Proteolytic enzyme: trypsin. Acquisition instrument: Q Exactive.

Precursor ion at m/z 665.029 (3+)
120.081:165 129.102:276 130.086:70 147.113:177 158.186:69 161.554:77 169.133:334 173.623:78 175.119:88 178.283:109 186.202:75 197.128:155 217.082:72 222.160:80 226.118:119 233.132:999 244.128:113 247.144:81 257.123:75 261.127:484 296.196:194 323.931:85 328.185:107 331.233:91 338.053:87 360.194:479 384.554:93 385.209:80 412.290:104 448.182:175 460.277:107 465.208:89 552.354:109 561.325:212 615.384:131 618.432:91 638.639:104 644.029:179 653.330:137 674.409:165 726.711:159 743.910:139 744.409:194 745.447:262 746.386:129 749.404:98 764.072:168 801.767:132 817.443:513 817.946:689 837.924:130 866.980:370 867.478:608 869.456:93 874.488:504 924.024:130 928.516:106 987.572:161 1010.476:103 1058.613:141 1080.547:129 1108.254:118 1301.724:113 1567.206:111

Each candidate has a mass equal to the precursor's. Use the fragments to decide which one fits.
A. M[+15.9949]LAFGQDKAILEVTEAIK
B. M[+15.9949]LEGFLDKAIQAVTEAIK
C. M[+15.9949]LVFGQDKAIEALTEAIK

C, i.e. M[+15.9949]LVFGQDKAIEALTEAIK.

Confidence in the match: 0.99
Ions assigned: a2 at 233.132, y15^2 M+1 at 817.946, y16^2 M+1 at 867.478, y15^2 at 817.443, y8 at 874.488, b2 at 261.127, b3 at 360.194, y16^2 at 866.980, y1-H2O at 129.102, y7 at 745.447, y5 at 561.325, y14^2 M+1 at 744.409, b3-CH4SO at 296.196, y1 at 147.113, internal FGQD at 448.182, y6 at 674.409, imm(F) at 120.081, y9 at 987.572, b2-CH4SO at 197.128, y10 at 1058.613, y14^2 at 743.910, y12 at 1301.724, internal DK at 244.128, y4 at 460.277, y3 at 331.233, internal VF at 247.144, internal AIEA at 385.209, y1-NH3 at 130.086